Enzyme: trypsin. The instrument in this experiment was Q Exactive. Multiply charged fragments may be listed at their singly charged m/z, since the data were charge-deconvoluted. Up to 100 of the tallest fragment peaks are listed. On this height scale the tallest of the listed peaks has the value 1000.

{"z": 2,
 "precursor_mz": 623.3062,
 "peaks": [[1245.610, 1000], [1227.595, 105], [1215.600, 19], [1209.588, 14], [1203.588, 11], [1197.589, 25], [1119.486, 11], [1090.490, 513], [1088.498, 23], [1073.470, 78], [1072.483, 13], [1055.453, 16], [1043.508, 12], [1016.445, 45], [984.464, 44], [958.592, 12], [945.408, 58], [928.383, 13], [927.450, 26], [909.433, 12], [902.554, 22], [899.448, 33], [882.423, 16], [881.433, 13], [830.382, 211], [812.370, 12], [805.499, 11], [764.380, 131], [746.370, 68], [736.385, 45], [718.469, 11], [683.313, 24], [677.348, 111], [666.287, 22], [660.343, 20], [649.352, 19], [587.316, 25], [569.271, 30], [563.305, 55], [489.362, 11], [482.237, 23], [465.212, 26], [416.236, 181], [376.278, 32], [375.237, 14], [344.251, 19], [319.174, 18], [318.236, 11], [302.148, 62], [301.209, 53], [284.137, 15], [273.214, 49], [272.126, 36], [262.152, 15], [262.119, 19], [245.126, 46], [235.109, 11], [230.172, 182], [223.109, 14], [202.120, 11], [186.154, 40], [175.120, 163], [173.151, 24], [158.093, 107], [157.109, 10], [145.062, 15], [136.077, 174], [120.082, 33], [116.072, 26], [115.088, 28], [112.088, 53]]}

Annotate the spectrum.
{"112.088": "imm(R-NH3)", "120.082": "imm(F)", "136.077": "imm(Y)", "157.109": "y1-H2O", "158.093": "y1-NH3", "175.120": "y1", "230.172": "whole tag", "245.126": "y2-NH3", "262.152": "y2", "273.214": "a1", "301.209": "b1", "302.148": "y3-NH3", "319.174": "y3", "416.236": "b2", "465.212": "y4-NH3", "482.237": "y4", "563.305": "b3", "569.271": "y5", "649.352": "a4", "666.287": "y6-NH3", "677.348": "b4", "683.313": "y6", "736.385": "a5", "746.370": "b5-H2O", "764.380": "b5", "812.370": "y7-H2O", "830.382": "y7", "899.448": "a6", "909.433": "b6-H2O", "927.450": "b6", "928.383": "y8-NH3", "945.408": "y8", "984.464": "b7", "1245.610": "precursor"}

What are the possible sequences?
(tmt)-ADFNSYGSR
Confidence: near certain, 99%

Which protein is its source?
Aconitate hydratase (acnA, Q0K8F1), residues 703 to 711.